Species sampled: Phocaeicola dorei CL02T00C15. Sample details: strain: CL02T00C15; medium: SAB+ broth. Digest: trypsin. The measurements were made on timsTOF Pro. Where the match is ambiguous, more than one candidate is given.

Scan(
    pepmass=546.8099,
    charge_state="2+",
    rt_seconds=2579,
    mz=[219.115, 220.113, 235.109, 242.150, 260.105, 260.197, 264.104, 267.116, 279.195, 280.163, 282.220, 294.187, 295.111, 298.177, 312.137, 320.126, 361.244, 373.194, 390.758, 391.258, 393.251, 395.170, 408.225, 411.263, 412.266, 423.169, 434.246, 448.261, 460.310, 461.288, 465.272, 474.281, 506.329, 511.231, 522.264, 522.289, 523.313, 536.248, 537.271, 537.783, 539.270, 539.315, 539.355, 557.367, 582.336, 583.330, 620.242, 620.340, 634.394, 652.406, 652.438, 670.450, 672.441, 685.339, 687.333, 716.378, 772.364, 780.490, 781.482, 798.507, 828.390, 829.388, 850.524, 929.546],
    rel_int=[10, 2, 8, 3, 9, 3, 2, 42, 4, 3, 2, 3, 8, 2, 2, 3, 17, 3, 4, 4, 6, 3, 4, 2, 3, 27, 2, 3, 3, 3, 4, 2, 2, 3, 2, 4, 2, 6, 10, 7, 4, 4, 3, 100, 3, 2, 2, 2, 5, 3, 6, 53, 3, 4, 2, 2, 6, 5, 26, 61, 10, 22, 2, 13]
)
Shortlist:
1. YMQIPVTIK | firm, 99%
Precursor error: +0.3 ppm | Bond coverage: 7 of 8 | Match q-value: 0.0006 | Residues whose order the peaks leave open: I8-K9
Peak annotations: 260.197 (y2), 361.244 (y3), 460.310 (y4), 557.367 (y5), 670.450 (y6), 798.507 (y7), 929.546 (y8), 295.111 (b2), 423.169 (b3), 536.248 (b4), 539.355 (y5-H2O), 652.438 (y6-H2O), 780.490 (y7-H2O), 781.482 (y7-NH3), 267.116 (a2), 395.170 (a3), 242.150 (int. QI), 260.105 (int. MQ), 280.163 (int. PVT-H2O), 298.177 (int. PVT), 411.263 (int. IPVT)